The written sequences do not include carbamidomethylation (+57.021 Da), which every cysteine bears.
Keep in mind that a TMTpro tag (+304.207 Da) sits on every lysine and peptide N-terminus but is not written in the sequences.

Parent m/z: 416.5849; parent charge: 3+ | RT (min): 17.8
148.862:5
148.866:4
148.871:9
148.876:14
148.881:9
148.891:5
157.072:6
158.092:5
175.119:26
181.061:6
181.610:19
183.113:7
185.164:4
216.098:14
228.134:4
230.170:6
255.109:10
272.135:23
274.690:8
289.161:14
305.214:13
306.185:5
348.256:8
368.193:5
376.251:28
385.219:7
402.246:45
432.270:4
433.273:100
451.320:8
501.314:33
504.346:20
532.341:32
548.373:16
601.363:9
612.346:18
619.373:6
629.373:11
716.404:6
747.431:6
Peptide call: AGVSQVLNR
Posterior probability: 99%
Calculated monoisotopic mass: 1246.7318 Da
Precursor error: +0.8 ppm
Cleavages seen: 8 of 8
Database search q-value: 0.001
From protein: DNA-directed RNA polymerase II subunit RPB2 (POLR2B, P30876)
Taxon: Homo sapiens
Neutral mass: 1246.733 Da
Stretches of unproven order: none
Marked peaks:
148.862:5 (none)
148.866:4 (none)
148.871:9 (none)
148.876:14 (none)
148.881:9 (none)
148.891:5 (none)
157.072:6 (none)
158.092:5 (y1-NH3)
175.119:26 (y1)
181.061:6 (none)
181.610:19 (none)
183.113:7 (none)
185.164:4 (none)
216.098:14 (internal-SQ)
228.134:4 (internal-QV)
230.170:6 (none)
255.109:10 (none)
272.135:23 (y2-NH3)
274.690:8 (none)
289.161:14 (y2)
305.214:13 (cleaved tag)
306.185:5 (none)
348.256:8 (a1)
368.193:5 (none)
376.251:28 (b1)
385.219:7 (y3-NH3)
402.246:45 (y3)
432.270:4 (none)
433.273:100 (b2)
451.320:8 (none)
501.314:33 (y4)
504.346:20 (a3)
532.341:32 (b3)
548.373:16 (none)
601.363:9 (b4-H2O)
612.346:18 (y5-NH3)
619.373:6 (b4)
629.373:11 (y5)
716.404:6 (y6)
747.431:6 (b5)

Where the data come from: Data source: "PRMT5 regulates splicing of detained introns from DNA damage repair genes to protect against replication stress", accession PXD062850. The origin of the sample is Homo sapiens. The digesting enzyme was trypsin. The instrument was Orbitrap Eclipse, and the fragmentation method was HCD.